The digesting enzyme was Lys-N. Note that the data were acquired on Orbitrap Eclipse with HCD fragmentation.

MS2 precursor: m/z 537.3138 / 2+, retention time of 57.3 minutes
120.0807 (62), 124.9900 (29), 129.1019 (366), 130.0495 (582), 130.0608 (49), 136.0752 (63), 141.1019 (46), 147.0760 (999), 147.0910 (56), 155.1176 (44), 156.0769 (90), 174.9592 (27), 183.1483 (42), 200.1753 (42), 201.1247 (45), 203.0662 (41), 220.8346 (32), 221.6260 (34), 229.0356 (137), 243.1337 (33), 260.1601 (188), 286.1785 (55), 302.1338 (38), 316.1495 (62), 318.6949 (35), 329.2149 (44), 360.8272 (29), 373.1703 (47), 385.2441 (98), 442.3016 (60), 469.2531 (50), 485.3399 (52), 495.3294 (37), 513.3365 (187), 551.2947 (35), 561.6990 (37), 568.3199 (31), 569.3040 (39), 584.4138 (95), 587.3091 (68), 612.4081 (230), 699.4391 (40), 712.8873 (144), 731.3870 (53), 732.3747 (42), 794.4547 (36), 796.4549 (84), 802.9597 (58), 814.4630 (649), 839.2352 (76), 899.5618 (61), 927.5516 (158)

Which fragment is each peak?
y1 147.0760
y2 260.1601
b3 329.2149
b4 442.3016
b5 513.3365
b6 612.4081
b7 699.4391
b8 814.4630
b9 927.5516
y1-NH3 130.0495
y2-NH3 243.1337
b5-H2O 495.3294
b8-H2O 796.4549
a2 200.1753
a5 485.3399
a6 584.4138
int VT 201.1247
int SD 203.0662
int VSD 302.1338
int SDL 316.1495
int AVSD 373.1703
int VTLA 385.2441

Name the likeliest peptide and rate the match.
KVTLAVSDLQ
Estimated confidence: 0.99

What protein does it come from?
Glyoxalase domain-containing protein 4 (GLOD4, Q9HC38), residues 155 to 164.

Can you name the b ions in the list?
b3, b4, b5, b6, b7, b8 and b9.